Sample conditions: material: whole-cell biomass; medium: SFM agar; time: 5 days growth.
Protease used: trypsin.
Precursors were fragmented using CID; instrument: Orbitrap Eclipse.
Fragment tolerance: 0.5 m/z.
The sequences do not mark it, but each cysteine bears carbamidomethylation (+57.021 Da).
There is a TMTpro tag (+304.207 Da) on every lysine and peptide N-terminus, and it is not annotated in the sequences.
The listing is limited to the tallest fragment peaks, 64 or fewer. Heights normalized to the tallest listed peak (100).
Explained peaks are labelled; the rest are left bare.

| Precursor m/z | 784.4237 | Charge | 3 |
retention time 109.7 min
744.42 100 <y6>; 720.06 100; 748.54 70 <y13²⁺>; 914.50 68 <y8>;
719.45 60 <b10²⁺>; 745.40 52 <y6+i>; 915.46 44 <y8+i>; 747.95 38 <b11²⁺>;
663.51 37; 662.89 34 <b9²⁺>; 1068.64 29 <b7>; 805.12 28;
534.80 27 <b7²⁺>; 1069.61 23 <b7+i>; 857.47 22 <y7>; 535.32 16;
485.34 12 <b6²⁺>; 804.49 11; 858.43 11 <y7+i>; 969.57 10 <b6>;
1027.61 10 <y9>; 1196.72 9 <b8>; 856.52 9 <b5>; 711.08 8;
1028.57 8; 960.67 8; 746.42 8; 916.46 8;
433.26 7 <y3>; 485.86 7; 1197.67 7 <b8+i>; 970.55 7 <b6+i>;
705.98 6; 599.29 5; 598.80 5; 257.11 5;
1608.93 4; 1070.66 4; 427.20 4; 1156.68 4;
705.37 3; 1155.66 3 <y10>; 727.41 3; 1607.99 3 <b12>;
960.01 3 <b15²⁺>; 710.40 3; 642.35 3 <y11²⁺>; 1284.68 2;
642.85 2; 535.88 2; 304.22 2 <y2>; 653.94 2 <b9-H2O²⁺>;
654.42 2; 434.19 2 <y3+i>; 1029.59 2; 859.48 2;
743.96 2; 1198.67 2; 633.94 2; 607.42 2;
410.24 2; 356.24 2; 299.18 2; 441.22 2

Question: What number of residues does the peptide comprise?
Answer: The peptide has 18 residues.

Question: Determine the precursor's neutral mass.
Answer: A neutral mass of 2350.249 Da follows from (m/z − 1.00728) × 3.

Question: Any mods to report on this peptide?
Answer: No, nothing to report.

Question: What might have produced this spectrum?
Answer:
1) GFFAELVQQIGLPDVEER (0.99)

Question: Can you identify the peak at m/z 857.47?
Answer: The ion at m/z 857.47 is y7, corresponding to the last 7 residues (LPDVEER), charge 1+.

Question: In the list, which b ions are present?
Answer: b5, b6, b7, b8, b9, b10, b11, b12 and b15.